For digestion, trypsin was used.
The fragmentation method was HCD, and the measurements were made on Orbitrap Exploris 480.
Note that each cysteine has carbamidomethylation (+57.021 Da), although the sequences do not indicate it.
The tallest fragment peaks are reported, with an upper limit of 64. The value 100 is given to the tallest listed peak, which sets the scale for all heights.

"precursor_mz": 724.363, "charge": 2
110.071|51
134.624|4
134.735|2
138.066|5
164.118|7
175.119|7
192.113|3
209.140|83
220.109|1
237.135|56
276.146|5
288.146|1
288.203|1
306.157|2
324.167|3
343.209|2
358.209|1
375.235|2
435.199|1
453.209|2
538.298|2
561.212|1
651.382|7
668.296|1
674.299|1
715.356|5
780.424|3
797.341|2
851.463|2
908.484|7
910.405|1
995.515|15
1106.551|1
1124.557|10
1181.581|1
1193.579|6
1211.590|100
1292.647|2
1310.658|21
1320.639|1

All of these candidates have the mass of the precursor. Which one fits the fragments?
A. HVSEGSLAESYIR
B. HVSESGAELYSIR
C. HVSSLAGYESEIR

B: HVSESGAELYSIR. Matched b and y ions: 11 for A, 17 for B and 7 for C.

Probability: 99%
Peak assignments:
mz,ion
110.071,immonium H
175.119,y1
209.140,a2
237.135,b2
288.203,y2
306.157,b3-H2O
324.167,b3
358.209,y3-NH3
375.235,y3
435.199,b4-H2O
453.209,b4
538.298,y4
651.382,y5
668.296,b7
715.356,precursor-H2O++
780.424,y6
797.341,b8
851.463,y7
908.484,y8
995.515,y9
1106.551,y10-H2O
1124.557,y10
1193.579,y11-H2O
1211.590,y11
1292.647,y12-H2O
1310.658,y12